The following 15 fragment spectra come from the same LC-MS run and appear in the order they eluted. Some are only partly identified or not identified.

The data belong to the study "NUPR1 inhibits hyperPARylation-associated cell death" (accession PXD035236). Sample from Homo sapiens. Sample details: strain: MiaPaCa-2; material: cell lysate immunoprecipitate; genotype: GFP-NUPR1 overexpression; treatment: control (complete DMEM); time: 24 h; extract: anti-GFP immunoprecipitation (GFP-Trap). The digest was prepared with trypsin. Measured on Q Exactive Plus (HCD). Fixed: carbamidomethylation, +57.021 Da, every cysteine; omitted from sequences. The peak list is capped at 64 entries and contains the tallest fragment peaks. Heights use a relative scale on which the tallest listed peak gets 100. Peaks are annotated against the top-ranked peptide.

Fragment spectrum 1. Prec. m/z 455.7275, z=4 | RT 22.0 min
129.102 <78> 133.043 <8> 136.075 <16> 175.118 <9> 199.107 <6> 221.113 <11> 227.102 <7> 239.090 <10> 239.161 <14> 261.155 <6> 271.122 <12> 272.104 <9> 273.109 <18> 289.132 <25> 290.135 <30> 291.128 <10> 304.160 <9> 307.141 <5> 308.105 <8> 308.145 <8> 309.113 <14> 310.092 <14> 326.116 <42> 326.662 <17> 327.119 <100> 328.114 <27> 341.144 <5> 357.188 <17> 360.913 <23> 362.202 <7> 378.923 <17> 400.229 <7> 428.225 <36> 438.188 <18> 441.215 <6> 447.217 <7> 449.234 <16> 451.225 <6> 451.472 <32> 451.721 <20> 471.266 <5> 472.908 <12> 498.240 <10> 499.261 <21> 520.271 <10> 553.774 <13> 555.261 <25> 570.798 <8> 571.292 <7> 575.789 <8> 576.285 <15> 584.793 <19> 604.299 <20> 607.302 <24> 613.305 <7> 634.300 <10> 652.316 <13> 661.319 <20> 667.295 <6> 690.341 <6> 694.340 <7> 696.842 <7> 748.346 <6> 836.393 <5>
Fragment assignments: 175.12 is y1 +R, 304.16 is y2 +E, 441.22 is y3 +H, 221.11 is y3++, 498.24 is y4 +G, 555.26 is y5 +G, 652.32 is y6 +P, 326.66 is y6++, 836.39 is y8 +PS, 553.77 is y10++ +NR, 604.30 is y11++ +T, 661.32 is y12++ +N, 696.84 is y13++ +A, 357.19 is b3 +REA, 428.23 is b4 +A, 499.26 is b5 +A, 613.31 is b6 +N, 584.79 is b11++, 690.34 is b14++ +PGG, 634.30 is y6-H2O, 575.79 is b11-H2O++, 576.29 is b11-NH3++, 400.23 is a4, 471.27 is a5, 451.23 is p-H2O++++, 451.47 is p-NH3++++, 607.30 is p+++, 451.72 is p-NH3++++ isotope
Plausible peptides:
* REAAANTNRPSPGGHER (prob. 99%)
Formula: C72H118N30O26 | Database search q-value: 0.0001 | Taxon: Homo sapiens | Order taken from the database: R1-A3, N8-R9, P10-S11

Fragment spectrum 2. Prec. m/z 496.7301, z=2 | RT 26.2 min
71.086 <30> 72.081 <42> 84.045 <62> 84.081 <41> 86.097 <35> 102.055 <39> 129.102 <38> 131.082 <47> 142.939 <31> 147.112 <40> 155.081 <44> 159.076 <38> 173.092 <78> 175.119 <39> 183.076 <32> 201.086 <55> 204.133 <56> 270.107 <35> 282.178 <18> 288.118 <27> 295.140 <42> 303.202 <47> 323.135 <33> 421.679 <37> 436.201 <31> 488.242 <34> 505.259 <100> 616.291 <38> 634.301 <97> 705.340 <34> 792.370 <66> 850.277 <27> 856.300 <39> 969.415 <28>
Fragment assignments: 147.11 is y1 +K, 204.13 is y2 +G, 303.20 is y3 +V, 505.26 is y5 +SD, 634.30 is y6 +E, 705.34 is y7 +A, 792.37 is y8 +S, 201.09 is b2 +EA, 288.12 is b3 +S, 129.10 is y1-H2O, 616.29 is y6-H2O, 183.08 is b2-H2O, 270.11 is b3-H2O, 102.06 is a1, 173.09 is a2, 131.08 is internal AS-CO, 159.08 is internal AS, 72.08 is immonium V, 84.05 is immonium E-H2O, 84.08 is immonium K-NH3
Plausible peptides:
* EASAESDVGK (prob. 99%)
Formula: C39H65N11O19 | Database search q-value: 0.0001 | Taxon: Homo sapiens | Order taken from the database: E1-A2, S6-D7

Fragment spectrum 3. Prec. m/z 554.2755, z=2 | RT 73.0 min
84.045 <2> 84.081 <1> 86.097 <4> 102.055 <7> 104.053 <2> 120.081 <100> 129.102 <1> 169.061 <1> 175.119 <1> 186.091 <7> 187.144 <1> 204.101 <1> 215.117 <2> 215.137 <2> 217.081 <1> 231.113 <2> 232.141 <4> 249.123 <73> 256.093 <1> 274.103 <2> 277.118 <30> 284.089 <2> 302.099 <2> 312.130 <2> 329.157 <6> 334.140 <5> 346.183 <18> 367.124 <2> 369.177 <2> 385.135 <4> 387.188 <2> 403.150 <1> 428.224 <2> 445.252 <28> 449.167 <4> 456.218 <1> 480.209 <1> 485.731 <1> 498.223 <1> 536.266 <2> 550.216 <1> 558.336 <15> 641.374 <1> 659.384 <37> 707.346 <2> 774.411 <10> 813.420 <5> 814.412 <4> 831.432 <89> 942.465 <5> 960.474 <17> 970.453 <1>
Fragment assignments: 558.34 is y5, 831.43 is y8 +DTG, 960.47 is y9 +E, 277.12 is b2 +FE, 550.22 is b5 +DTG, 129.10 is y1-H2O, 813.42 is y8-H2O, 814.41 is y8-NH3, 942.47 is y9-H2O, 249.12 is a2, 217.08 is internal DT, 256.09 is internal DTG-H2O, 274.10 is internal DTG, 84.05 is immonium E-H2O, 84.08 is immonium K-NH3, 102.06 is immonium E, 120.08 is immonium F
Plausible peptides:
* FEDTGGPTRK (prob. 55%)
* FEDGTGPTRK (prob. 30%)
These differ by one swap of neighbours.

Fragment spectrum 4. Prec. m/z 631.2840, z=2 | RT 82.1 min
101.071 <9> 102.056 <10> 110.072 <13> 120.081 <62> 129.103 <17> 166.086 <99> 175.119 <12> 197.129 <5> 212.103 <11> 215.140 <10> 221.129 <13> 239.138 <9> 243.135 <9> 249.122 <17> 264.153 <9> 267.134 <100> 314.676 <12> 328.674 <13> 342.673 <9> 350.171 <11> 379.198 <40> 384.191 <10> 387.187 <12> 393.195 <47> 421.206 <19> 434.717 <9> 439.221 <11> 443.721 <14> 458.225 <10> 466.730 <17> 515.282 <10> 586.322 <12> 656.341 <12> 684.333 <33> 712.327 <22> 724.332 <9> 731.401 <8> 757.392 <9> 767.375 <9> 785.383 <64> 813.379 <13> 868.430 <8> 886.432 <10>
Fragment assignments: no assignments
Plausible peptides: none found

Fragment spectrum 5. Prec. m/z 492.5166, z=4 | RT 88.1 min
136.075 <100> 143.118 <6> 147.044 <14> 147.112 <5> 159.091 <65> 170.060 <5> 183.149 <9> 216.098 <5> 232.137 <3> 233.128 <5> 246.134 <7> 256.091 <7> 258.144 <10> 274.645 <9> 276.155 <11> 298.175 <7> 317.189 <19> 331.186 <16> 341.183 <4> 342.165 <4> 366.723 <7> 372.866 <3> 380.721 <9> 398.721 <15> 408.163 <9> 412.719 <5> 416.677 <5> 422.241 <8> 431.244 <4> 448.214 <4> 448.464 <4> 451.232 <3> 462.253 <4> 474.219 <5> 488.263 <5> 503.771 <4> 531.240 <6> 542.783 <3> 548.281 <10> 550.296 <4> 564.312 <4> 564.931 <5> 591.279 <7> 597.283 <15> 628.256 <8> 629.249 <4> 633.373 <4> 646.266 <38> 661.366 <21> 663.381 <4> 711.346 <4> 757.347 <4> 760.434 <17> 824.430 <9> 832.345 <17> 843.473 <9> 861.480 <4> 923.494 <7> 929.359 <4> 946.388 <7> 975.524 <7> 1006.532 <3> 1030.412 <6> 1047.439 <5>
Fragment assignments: 147.11 is y1 +K, 757.35 is y7, 542.78 is y10++ +LLT, 143.12 is a2, 488.26 is p-NH3++++
Plausible peptides:
* GLQKEEVVLLTHGDSVDK (prob. 60%)
* other (prob. 40%)

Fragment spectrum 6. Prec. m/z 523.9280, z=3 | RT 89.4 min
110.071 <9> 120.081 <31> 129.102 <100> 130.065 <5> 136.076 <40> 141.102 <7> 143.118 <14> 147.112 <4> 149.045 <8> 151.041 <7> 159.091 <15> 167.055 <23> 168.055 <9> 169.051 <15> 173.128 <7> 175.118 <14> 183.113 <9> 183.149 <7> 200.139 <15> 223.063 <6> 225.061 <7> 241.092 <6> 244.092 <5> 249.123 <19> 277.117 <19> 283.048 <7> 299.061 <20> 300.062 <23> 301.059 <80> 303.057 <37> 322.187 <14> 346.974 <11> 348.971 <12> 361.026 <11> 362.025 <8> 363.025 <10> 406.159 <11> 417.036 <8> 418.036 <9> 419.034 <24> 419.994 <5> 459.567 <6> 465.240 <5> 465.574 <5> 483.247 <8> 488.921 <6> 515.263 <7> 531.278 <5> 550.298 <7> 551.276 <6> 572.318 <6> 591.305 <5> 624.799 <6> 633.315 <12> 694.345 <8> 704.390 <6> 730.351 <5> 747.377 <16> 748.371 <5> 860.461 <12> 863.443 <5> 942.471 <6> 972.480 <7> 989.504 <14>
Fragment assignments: no assignments
Plausible peptides: no confident match

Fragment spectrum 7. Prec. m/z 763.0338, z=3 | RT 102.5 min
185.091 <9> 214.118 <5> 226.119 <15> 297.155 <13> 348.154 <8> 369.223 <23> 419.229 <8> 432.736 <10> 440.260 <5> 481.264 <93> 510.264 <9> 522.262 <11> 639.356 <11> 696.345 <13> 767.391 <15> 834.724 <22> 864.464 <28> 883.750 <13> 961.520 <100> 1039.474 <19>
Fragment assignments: 369.22 is y3 +PPR, 440.26 is y4 +A, 639.36 is y6 +AQ, 864.46 is y8 +PQ, 432.74 is y8++, 961.52 is y9 +P, 481.26 is y9++, 214.12 is b3 +AAA, 510.26 is b6 +PQA, 696.35 is b7 +W, 226.12 is internal PQ, 297.16 is internal APQ, 522.26 is internal PPQAQ
Plausible peptides:
* AAAPQAWAGPM[Oxidation]EEPPQAQAPPR (prob. 90%)
Formula: C100H151N29O31S | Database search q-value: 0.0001 | Taxon: Homo sapiens | Order taken from the database: P4-A6, A8-E13, P15-Q16, A17-Q18, P20-R22

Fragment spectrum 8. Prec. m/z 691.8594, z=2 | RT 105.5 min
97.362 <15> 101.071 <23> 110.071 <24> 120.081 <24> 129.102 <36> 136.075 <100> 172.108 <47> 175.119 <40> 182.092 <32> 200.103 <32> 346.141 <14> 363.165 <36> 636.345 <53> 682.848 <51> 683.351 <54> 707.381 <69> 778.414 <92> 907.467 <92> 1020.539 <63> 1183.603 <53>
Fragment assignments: 175.12 is y1 +R, 636.35 is y6, 707.38 is y7 +A, 778.41 is y8 +A, 907.47 is y9 +E, 1020.54 is y10 +L, 1183.60 is y11 +Y, 200.10 is b2 +QA, 363.17 is b3 +Y, 182.09 is b2-H2O, 346.14 is b3-NH3, 101.07 is a1, 172.11 is a2, 682.85 is p-H2O++, 683.35 is p-NH3++, 136.08 is immonium Y
Plausible peptides:
* QAYLEAAYAAGVR (prob. 99%)
Formula: C62H95N17O19 | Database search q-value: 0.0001 | Taxon: Homo sapiens | Order taken from the database: Q1-A2, Y8-V12

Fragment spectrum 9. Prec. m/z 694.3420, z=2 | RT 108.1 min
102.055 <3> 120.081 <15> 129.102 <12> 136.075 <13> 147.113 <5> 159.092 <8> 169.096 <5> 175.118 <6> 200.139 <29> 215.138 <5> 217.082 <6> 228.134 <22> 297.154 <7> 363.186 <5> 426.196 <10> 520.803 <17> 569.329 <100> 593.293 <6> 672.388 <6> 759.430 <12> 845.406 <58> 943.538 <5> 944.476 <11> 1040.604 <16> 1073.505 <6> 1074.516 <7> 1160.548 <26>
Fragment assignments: 175.12 is y1 +R, 845.41 is y6, 944.48 is y7 +V, 1160.55 is y9 +SE, 228.13 is b2 +NL, 297.15 is b3-H2O, 426.20 is b4-H2O, 200.14 is a2, 217.08 is internal SE, 102.06 is immonium E, 159.09 is immonium W
Plausible peptides:
* NLSEVPQCVWR (prob. 95%)
Formula: C60H94N18O18S | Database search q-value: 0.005 | Taxon: Homo sapiens | Order taken from the database: N1-L2, S3-E4, P6-W10

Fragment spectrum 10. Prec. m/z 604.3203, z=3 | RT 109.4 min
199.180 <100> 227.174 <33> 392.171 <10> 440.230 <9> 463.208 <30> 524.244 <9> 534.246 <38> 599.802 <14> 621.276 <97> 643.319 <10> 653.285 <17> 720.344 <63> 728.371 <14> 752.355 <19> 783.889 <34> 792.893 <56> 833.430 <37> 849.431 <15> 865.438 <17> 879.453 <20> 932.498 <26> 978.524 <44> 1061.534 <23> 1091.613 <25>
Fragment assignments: 392.17 is y3 +CGR, 463.21 is y4 +A, 534.25 is y5 +A, 621.28 is y6 +S, 720.34 is y7 +V, 833.43 is y8 +I, 932.50 is y9 +V, 1061.53 is y10 +E, 599.80 is y11++ +H, 643.32 is y12++ +S, 728.37 is y14++ +GL, 792.89 is y15++ +E, 849.43 is y16++ +I, 227.17 is b2 +LI, 879.45 is b8, 440.23 is b8++, 978.52 is b9 +V, 1091.61 is b10 +I, 783.89 is y15-H2O++, 199.18 is a2
Plausible peptides:
* LIEGLSHEVIVSAACGR (prob. 99%)
Formula: C77H131N23O25S | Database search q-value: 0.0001 | Taxon: Homo sapiens | Order taken from the database: G4-L5, C15-R17

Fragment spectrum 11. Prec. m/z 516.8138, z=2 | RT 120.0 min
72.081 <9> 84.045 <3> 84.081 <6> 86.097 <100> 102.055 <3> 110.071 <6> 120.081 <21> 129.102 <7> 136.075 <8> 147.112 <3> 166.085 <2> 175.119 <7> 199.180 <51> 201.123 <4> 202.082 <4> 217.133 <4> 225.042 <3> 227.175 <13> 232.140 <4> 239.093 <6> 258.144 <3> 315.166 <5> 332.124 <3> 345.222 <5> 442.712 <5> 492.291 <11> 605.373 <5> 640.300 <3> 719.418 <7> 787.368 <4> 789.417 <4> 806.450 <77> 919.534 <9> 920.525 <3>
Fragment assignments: 175.12 is y1 +R, 232.14 is y2 +G, 345.22 is y3 +L, 492.29 is y4 +F, 605.37 is y5 +L, 719.42 is y6 +N, 806.45 is y7 +S, 919.53 is y8 +I, 227.18 is b2 +II, 789.42 is y7-NH3, 199.18 is a2, 201.12 is internal IS, 202.08 is internal SN, 315.17 is internal ISN, 86.10 is immonium L/I, 120.08 is immonium F
Plausible peptides:
* IISNLFLGR (prob. 99%)
Formula: C48H81N13O12 | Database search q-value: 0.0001 | Taxon: Homo sapiens | Order taken from the database: none

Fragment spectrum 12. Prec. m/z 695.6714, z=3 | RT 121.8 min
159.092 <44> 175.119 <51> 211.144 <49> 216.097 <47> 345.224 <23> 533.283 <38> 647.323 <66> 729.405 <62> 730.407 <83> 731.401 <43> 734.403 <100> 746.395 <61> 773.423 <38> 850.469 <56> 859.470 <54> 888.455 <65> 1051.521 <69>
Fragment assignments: 175.12 is y1 +R, 345.22 is y3 +AV, 773.42 is y6 +EWI, 888.46 is y7 +D, 1051.52 is y8 +Y, 533.28 is b6, 647.32 is b7 +N, 746.40 is b8 +V, 159.09 is immonium W
Plausible peptides:
* HGPGLANVCQYDEWIAVR (prob. 90%)
Formula: C92H137N27O27S | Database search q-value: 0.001 | Taxon: Homo sapiens | Order taken from the database: H1-A6, C9-Q10, E13-I15, A16-V17

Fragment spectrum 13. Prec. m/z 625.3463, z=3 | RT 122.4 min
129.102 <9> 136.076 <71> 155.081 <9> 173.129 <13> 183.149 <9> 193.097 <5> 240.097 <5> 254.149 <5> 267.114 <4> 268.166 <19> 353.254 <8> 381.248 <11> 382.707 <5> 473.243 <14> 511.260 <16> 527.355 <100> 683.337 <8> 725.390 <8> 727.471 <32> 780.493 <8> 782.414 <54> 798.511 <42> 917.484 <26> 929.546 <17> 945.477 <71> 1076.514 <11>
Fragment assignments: 527.36 is y5, 727.47 is y7 +TV, 798.51 is y8 +A, 929.55 is y9 +M, 511.26 is b5, 725.39 is b7 +IT, 782.41 is b8 +G, 945.48 is b9 +Y, 473.24 is b9++, 1076.51 is b10 +M, 129.10 is y1-H2O, 780.49 is y8-H2O, 382.71 is b8-H2O++, 917.48 is a9, 155.08 is internal PG, 254.15 is internal VPG, 268.17 is internal PGL, 381.25 is internal PGLL, 136.08 is immonium Y
Plausible peptides:
* ARPGEITGYMATVPGLLK (prob. 90%)
Formula: C84H140N22O24S | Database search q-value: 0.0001 | Taxon: Homo sapiens | Order taken from the database: A1-E5, I6-T7, T12-V13, P14-K18

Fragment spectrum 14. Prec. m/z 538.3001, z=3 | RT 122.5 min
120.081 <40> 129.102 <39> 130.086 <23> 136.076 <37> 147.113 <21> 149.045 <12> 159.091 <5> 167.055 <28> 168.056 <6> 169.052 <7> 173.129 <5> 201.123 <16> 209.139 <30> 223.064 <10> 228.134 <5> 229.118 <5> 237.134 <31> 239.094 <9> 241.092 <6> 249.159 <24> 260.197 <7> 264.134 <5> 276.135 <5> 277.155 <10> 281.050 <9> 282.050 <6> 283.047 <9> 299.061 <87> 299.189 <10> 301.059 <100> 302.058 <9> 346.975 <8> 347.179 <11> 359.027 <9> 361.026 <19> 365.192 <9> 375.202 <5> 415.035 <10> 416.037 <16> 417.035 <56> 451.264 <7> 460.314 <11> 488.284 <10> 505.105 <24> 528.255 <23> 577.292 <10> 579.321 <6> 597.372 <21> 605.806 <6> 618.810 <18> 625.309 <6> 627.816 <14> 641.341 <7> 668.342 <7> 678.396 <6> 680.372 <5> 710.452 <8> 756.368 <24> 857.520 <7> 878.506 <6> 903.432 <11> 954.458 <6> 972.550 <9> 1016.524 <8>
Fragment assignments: 147.11 is y1 +K, 260.20 is y2 +I, 460.31 is y4 +TV, 597.37 is y5 +H, 299.19 is y5++, 710.45 is y6 +L, 857.52 is y7 +F, 972.55 is y8 +D, 237.13 is b2 +HV, 365.19 is b3 +Q, 528.26 is b4 +Y, 641.34 is b5 +L, 756.37 is b6 +D, 903.43 is b7 +F, 1016.52 is b8 +L, 577.29 is b9++ +H, 627.82 is b10++ +T, 129.10 is y1-H2O, 130.09 is y1-NH3, 680.37 is y11-NH3++, 347.18 is b3-H2O, 618.81 is b10-H2O++, 668.34 is b11-H2O++, 209.14 is a2, 451.26 is internal LHTV, 120.08 is immonium F, 136.08 is immonium Y
Plausible peptides:
* HVQYLDFLHTVIK (prob. 99%)
Formula: C77H117N19O19 | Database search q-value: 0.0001 | Taxon: Homo sapiens | Order taken from the database: H1-V2

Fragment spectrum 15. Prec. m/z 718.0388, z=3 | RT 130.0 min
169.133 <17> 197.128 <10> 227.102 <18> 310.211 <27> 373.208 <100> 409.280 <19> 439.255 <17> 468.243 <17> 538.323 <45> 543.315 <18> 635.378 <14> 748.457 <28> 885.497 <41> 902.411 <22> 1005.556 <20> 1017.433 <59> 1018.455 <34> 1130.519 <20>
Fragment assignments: no assignments
Plausible peptides: not identified